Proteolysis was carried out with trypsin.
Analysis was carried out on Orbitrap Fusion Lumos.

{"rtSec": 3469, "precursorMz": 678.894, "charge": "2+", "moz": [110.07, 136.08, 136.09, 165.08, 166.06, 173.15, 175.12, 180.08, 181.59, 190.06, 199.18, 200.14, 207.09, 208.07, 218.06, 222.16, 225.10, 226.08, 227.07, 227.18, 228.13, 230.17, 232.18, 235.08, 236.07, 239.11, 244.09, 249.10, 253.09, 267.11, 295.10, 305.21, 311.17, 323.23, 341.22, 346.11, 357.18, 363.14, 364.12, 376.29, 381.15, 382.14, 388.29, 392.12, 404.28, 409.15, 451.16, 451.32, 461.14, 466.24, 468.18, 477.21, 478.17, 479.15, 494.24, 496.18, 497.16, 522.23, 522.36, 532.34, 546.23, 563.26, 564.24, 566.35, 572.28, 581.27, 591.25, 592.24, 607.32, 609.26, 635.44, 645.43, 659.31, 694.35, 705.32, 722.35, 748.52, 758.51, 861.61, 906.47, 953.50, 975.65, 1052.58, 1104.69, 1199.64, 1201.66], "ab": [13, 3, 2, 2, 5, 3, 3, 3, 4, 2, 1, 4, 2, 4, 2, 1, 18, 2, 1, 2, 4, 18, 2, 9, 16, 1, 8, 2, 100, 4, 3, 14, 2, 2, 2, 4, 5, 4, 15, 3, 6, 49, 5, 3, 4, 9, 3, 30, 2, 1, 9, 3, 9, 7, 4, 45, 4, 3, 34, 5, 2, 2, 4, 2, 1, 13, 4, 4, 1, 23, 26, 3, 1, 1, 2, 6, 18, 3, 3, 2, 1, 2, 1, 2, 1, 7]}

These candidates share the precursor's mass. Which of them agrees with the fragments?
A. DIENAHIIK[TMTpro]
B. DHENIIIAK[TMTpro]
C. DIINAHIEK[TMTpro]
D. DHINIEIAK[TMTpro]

Chosen: B (DHENIIIAK[TMTpro]). Matching b and y ions: 2 for A, 13 for B, 2 for C and 7 for D.

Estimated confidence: 0.99
Annotated peaks: {"451.32": "y1+", "522.36": "y2+", "635.44": "y3+", "748.52": "y4+", "861.61": "y5+", "975.65": "y6+", "1104.69": "y7+", "253.09": "b2+", "382.14": "b3+", "496.18": "b4+", "609.26": "b5+", "722.35": "b6+", "906.47": "b8+", "235.08": "b2-H2O+", "364.12": "b3-H2O+", "478.17": "b4-H2O+", "479.15": "b4-NH3+", "591.25": "b5-H2O+", "592.24": "b5-NH3+", "705.32": "b6-NH3+", "225.10": "a2+", "468.18": "a4+", "581.27": "a5+", "694.35": "a6+", "199.18": "internal II-CO", "200.14": "internal NI-CO", "226.08": "internal EN-H2O", "227.18": "internal II", "228.13": "internal NI", "239.11": "internal HE-CO", "244.09": "internal EN", "249.10": "internal HE-H2O", "267.11": "internal HE", "341.22": "internal NII", "357.18": "internal ENI", "363.14": "internal HEN-H2O", "381.15": "internal HEN", "494.24": "internal HENI", "110.07": "imm. H", "305.21": "intact tag"}